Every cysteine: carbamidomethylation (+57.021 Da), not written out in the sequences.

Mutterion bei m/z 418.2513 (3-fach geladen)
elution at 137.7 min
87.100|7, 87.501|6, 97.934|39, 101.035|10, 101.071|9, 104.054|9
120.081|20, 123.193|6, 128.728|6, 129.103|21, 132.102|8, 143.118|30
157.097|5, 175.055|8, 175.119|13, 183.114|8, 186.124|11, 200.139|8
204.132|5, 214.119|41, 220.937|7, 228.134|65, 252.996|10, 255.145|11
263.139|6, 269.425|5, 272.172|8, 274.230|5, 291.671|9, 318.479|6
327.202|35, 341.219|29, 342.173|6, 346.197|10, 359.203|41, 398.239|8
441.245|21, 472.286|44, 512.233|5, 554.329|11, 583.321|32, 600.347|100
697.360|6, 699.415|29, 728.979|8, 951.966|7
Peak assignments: 101.035 b1; 101.071 imm(Q); 175.119 y1; 186.124 a2; 214.119 b2; 228.134 y4-NH3++; 255.145 y2-NH3; 272.172 y2; 291.671 y5-H2O++; 327.202 b3; 341.219 int(ILN); 342.173 y3-NH3; 359.203 y3; 398.239 y7-NH3++; 441.245 b4; 472.286 y4; 554.329 b5; 583.321 y5-NH3; 600.347 y5; 699.415 y6
Leading candidate: [Carbamyl]-GILNLVQISPR (0.90)
Mods: carbamylation on the N-terminus
Molecular formula: C55H97N17O16
Precursor mass error: +1.7 ppm
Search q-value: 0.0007
Protein's organism: Nematostella vectensis
Order not fixed by the main ion series: none

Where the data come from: Biological source: Nematostella vectensis. Cleavage enzyme: trypsin. Spectra were acquired by HCD fragmentation; the instrument was Q Exactive.